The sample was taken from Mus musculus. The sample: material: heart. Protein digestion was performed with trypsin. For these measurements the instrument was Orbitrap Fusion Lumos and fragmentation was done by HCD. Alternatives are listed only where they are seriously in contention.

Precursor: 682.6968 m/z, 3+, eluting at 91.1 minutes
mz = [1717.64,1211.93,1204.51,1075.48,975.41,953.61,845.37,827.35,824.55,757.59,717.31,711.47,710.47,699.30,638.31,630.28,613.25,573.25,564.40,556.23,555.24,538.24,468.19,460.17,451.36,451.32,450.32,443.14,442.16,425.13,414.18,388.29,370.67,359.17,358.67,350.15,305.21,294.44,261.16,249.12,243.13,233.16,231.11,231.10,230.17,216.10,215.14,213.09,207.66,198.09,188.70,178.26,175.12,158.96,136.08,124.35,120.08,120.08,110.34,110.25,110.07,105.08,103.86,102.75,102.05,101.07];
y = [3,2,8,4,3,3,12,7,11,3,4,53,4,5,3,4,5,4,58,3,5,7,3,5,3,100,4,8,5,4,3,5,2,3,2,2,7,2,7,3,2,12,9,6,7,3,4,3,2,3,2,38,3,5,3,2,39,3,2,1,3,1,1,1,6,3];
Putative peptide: QSEDLGSQFTEIFIK[+304.2071]
Probability correct: 0.99
Modified residues: a TMTpro tag on K15 | Matched intensity: 76% | Bonds covered: 11 of 14 | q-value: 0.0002 | Protein's organism: Mus musculus | Measured neutral mass: 2045.069 Da | Stretches of unproven order: Q1-S2, E3-D4, F9-T10
Ions assigned:
451.32  y1
564.40  y2
711.47  y3
120.08  imm(F)
845.37  b8
233.16  internal-IF-CO
824.55  y4
231.11  internal-FT-H2O
1204.51  b11-H2O
443.14  b4-NH3
261.16  internal-IF
827.35  b8-H2O
305.21  intact tag
102.05  imm(E)
231.10  internal-TE
699.30  b7-H2O
442.16  b4-H2O
613.25  b6-NH3
555.24  b5-H2O
460.17  b4
573.25  b5
215.14  internal-EI-CO
717.31  b7
1075.48  b10-H2O
630.28  b6
216.10  b2
101.07  a1
198.09  b2-H2O
213.09  internal-TE-H2O
953.61  y5
556.23  b5-NH3
249.12  internal-FT
975.41  b9-NH3
243.13  internal-EI